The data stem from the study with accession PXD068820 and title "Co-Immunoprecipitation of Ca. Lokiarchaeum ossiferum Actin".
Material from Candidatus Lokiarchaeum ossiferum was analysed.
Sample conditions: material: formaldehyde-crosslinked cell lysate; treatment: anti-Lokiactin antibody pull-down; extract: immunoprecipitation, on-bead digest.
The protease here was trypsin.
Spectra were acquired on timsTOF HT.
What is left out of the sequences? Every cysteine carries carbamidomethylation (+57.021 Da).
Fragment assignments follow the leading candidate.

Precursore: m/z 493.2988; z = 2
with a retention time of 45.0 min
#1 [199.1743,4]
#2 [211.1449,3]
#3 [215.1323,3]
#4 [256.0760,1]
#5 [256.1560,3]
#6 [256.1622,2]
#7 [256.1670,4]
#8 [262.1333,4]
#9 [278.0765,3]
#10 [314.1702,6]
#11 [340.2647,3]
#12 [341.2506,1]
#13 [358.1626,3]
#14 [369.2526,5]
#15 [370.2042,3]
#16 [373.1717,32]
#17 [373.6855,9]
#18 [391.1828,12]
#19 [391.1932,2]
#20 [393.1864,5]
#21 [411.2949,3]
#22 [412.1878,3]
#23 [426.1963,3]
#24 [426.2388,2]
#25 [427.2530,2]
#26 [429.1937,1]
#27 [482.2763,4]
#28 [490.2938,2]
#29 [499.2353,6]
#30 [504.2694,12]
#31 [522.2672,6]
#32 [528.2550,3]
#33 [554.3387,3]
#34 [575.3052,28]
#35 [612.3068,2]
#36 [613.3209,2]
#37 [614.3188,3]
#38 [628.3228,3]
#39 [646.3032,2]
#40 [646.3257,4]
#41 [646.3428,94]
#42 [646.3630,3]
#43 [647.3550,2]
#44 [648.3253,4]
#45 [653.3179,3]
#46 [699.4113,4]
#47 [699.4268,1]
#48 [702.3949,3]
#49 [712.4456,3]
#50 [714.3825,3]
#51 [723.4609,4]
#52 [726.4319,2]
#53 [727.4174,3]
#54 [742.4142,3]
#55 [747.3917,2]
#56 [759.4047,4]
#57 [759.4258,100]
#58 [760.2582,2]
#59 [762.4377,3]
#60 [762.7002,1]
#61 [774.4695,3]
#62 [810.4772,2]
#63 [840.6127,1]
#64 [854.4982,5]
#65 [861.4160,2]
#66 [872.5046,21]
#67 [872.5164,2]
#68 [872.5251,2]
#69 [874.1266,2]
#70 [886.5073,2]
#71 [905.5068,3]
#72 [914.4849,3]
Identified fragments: 256.17 internal IAA; 314.17 internal ALE; 340.26 b3; 358.16 internal LED; 369.25 internal LIAA; 373.17 y3-H2O; 391.18 y3; 411.29 b4; 504.27 y4; 575.31 y5; 628.32 y6-H2O; 646.34 y6; 759.43 y7; 854.50 y8-H2O; 872.50 y8
Proposed sequence: LLIAALEDK
Probability: 99%
Theoretical neutral mass: 984.5855 Da; Precursor error: -2.5 ppm; Intensity explained: 66%; Backbone bonds with an ion: 6 of 8; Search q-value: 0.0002; Species: Candidatus Lokiarchaeum; Measured neutral mass: 984.583 Da; Residues the ladder does not order: E7-K9